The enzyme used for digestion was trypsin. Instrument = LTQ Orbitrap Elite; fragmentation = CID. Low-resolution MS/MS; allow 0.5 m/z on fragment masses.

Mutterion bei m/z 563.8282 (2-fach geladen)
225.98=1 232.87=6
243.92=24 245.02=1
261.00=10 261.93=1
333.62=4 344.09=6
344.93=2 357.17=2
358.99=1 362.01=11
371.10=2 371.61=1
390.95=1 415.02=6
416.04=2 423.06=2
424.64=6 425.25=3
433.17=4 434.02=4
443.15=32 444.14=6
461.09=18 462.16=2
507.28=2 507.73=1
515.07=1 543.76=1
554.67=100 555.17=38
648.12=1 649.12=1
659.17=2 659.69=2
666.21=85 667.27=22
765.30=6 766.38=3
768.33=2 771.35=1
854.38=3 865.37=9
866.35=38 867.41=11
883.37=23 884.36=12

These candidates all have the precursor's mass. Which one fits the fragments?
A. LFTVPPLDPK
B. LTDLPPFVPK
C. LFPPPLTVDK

Answer A: LFTVPPLDPK. Matches (b and y ions) = 13 for A, 4 for B and 8 for C.

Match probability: 99%
Matched peaks: {"243.92": "y2 +PK", "666.21": "y6", "333.62": "y6++", "765.30": "y7 +V", "866.35": "y8 +T", "261.00": "b2 +LF", "362.01": "b3 +T", "461.09": "b4 +V", "768.33": "b7 +PPL", "883.37": "b8 +D", "424.64": "y8-H2O++", "344.09": "b3-H2O", "443.15": "b4-H2O", "865.37": "b8-H2O", "433.17": "a4", "554.67": "precursor-H2O++", "462.16": "b4 isotope", "667.27": "y6 isotope", "766.38": "y7 isotope", "867.41": "y8 isotope", "884.36": "b8 isotope"}